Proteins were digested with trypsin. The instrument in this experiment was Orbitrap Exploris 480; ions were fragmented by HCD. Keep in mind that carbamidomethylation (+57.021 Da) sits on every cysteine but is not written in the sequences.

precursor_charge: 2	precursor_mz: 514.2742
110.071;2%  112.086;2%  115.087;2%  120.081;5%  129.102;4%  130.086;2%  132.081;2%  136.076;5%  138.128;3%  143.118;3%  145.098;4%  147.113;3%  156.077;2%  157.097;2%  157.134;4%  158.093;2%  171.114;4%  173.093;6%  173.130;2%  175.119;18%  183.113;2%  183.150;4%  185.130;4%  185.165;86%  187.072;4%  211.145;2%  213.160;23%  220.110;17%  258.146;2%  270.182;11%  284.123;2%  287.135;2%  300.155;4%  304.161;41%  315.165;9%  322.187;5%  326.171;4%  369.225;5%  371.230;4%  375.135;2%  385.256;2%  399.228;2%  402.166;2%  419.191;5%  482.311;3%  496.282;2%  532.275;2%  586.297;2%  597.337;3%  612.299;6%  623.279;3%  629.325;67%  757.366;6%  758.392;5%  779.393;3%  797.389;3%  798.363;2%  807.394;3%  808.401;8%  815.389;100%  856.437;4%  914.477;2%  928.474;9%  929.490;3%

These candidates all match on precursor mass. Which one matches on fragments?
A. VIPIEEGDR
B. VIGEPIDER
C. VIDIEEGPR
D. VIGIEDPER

B. In terms of matched b and y ions, the counts are 4 for A, 12 for B, 4 for C and 6 for D.

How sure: secure, 99%
Identified fragments: y7 = 815.389, a2 = 185.165, y5 = 629.325, y2 = 304.161, b2 = 213.160, y1 = 175.119, b3 = 270.182, y8 = 928.474, y5++ = 315.165, y5-NH3 = 612.299, y3 = 419.191, internal IG = 171.114, internal GE = 187.072, internal PI-CO = 183.150, internal IGE = 300.155, a4 = 371.230, internal PID = 326.171, internal IG-CO = 143.118, b5 = 496.282, y1-NH3 = 158.093, y3-NH3 = 402.166, internal PI = 211.145, b4 = 399.228, y4 = 532.275, immonium R-NH3 = 112.086, internal GEP = 284.123, y2-NH3 = 287.135, y7-NH3 = 798.363